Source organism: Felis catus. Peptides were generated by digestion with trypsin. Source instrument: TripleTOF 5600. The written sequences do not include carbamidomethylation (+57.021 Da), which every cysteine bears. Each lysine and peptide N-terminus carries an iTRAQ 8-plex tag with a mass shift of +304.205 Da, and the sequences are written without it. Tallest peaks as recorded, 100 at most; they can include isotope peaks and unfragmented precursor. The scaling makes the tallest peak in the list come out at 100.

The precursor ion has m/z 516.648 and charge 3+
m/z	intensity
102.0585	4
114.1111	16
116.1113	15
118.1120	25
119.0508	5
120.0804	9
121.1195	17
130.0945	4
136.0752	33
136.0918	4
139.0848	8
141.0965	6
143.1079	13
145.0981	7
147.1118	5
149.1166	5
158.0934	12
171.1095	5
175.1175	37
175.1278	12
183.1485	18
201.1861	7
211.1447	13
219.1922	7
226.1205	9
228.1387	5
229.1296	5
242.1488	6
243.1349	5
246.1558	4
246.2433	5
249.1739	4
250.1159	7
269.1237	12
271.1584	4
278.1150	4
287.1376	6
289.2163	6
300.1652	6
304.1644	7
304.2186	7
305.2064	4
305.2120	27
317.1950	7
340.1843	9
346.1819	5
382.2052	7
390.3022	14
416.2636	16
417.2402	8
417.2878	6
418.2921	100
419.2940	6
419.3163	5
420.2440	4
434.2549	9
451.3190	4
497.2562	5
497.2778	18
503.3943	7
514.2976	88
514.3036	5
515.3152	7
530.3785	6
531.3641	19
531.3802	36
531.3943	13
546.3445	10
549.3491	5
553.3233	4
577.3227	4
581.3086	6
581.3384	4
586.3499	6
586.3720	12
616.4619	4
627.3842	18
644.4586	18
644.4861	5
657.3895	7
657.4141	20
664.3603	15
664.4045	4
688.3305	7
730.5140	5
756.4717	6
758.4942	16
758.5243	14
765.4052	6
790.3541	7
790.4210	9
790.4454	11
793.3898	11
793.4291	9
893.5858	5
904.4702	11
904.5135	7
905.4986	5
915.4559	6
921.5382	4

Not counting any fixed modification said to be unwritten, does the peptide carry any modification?
No, there is none to report.

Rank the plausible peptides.
ILLNYLPLER
Assignment confidence: 0.99

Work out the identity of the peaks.
114.1111 -> tag reporter; 116.1113 -> tag reporter; 118.1120 -> tag reporter; 121.1195 -> tag reporter; 136.0752 -> immonium Y; 158.0934 -> y1-NH3; 175.1175 -> y1; 183.1485 -> LP-CO internal; 211.1447 -> LP internal; 243.1349 -> LE internal; 287.1376 -> y2-NH3; 304.1644 -> y2; 305.2120 -> cleaved tag; 340.1843 -> PLE internal; 390.3022 -> a1; 417.2402 -> y3; 418.2921 -> b1; 419.2940 -> b1 isotope; 497.2778 -> y4-NH3; 503.3943 -> a2; 514.2976 -> y4; 531.3802 -> b2; 616.4619 -> a3; 627.3842 -> y5; 644.4586 -> b3; 730.5140 -> a4; 758.4942 -> b4; 790.4454 -> y6; 904.4702 -> y7

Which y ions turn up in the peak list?
y1, y2, y3, y4, y5, y6 and y7.

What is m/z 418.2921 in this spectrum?
m/z: 418.2921 | Ion: b1 | Description: the first residue (I), charge 1+